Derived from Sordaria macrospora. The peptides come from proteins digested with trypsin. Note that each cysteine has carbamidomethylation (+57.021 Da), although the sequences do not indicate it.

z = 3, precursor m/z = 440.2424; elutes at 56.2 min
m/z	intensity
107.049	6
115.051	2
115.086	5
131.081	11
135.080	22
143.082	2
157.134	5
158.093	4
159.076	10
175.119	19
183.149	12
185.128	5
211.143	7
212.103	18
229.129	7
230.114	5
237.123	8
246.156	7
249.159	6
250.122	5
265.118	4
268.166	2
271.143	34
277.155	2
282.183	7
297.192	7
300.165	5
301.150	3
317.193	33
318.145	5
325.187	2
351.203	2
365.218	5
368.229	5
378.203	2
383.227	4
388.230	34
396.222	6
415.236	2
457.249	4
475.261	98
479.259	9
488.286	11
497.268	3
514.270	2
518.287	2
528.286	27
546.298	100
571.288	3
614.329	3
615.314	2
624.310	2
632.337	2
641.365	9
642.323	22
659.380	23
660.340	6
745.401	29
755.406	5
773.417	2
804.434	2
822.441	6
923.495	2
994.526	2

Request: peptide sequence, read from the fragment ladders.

The precursor, m/z 440.2424 with charge state 3+, has neutral mass 1317.705 Da.

The y series goes from the C-terminus, and its starting value is water plus a proton (19.018):
y1 175.119: +156.101 = R
y2 246.156: +71.037 = A
y3 317.193: +71.037 = A
y4 388.230: +71.037 = A
y5 475.261: +87.031 = S
y6 546.298: +71.037 = A
y7 659.380: +113.082 = L/I
y8 822.441: +163.061 = Y
y9 923.495: +101.054 = T
y10 994.526: +71.031 = A
MH+ minus the last y ion: 324.19 = an unresolved gap

b ions read from the N-terminal end; the starting point is a proton (1.007):
b 115.051: +114.044 = possibly N, or G + G
b 212.103: +97.052 = P
b 325.187: +113.084 = L/I
b 396.222: +71.035 = A
b 497.268: +101.046 = T
b 660.340: +163.072 = Y
b 773.417: +113.077 = L/I

Sequence with mass gaps: <gap 114.044>PLATYLASAAAR. L stands for leucine or isoleucine, which have the same mass.

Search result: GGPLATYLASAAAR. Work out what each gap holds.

114.044: GG, 114.043 by calculation
Peptide mass: 1317.704 Da (calculated).

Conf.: secure
Fragment ions: 546.298 y6+; 475.261 y5+; 388.230 y4+; 317.193 y3+; 528.286 y6-H2O+; 659.380 y7+; 642.323 b7-H2O+; 175.119 y1+; 212.103 b3+; 183.149 int(PL-CO); 131.081 int(AS-CO); 159.076 int(AS); 641.365 y7-H2O+; 479.259 b6-H2O+; 237.123 int(TY-CO); 229.129 y2-NH3+; 297.192 a4+; 246.156 y2+; 211.143 int(PL); 282.183 int(PLA); 396.222 b5+; 660.340 b7+; 822.441 y8+; 249.159 int(YL-CO); 368.229 a5+; 300.165 y3-NH3+; 185.128 int(LA); 157.134 int(LA-CO); 755.406 b8-H2O+; 230.114 int(ASA); 115.086 int(AA-CO); 158.093 y1-NH3+; 265.118 int(TY); 457.249 y5-H2O+; 383.227 int(PLAT); 497.268 b6+; 301.150 int(ASAA); 773.417 b8+; 632.337 a7+; 923.495 y9+; 325.187 b4+; 804.434 y8-H2O+; 277.155 int(YL); 115.051 b2+; 994.526 y10+; 268.166 int(GPL); 143.082 int(AA); 378.203 int(TYL)